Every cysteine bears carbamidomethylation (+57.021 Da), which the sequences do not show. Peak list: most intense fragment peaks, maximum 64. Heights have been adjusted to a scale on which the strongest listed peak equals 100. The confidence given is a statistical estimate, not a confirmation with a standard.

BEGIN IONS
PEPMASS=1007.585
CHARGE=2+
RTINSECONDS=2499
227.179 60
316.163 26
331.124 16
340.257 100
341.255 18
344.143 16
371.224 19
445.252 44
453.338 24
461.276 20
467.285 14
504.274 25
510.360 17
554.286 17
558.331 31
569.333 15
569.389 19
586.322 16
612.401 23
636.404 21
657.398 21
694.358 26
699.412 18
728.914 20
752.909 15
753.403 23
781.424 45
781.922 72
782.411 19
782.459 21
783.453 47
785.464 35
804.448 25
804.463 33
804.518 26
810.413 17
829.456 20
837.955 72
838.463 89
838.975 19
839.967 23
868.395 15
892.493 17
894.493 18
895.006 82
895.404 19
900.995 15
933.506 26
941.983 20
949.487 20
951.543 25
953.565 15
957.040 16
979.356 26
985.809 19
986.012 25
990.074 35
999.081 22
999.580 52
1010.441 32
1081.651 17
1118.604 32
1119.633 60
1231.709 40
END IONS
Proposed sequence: ILLLGSGELGKEFVIAAQR (99%)
Mods: none | Matched intensity: 56% | Cleavages seen: 12 of 18 | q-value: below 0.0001 | Protein match: Formate-dependent phosphoribosylglycinamide formyltransferase (purT, A0AAC9CXQ6) | Residues the ladder does not order: S6-E8, A16-R19
Explained peaks: 445.25 y4, 558.33 y5, 657.40 y6, 804.46 y7, 933.51 y8, 1118.60 y10, 1231.71 y11, 752.91 y14²⁺, 781.42 y15²⁺, 837.96 y16²⁺, 894.49 y17²⁺, 227.18 b2, 340.26 b3, 453.34 b4, 510.36 b5, 783.45 b8, 953.57 b10, 1081.65 b11, 728.91 b14²⁺, 785.46 b15²⁺, 829.46 y16-NH3²⁺, 636.40 b7-H2O, 999.08 prec-NH3²⁺, 331.12 int GSGE, 371.22 int LLGS, 504.27 int KEFV, 781.92 y15²⁺+i, 838.46 y16²⁺+i, 999.58 prec-NH3²⁺+i

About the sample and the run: Taxon: Flavobacterium sp. F52. Sample details: material: whole cells; medium: minimal A medium with glucose. Digestion: trypsin. Acquisition was done on Orbitrap Fusion.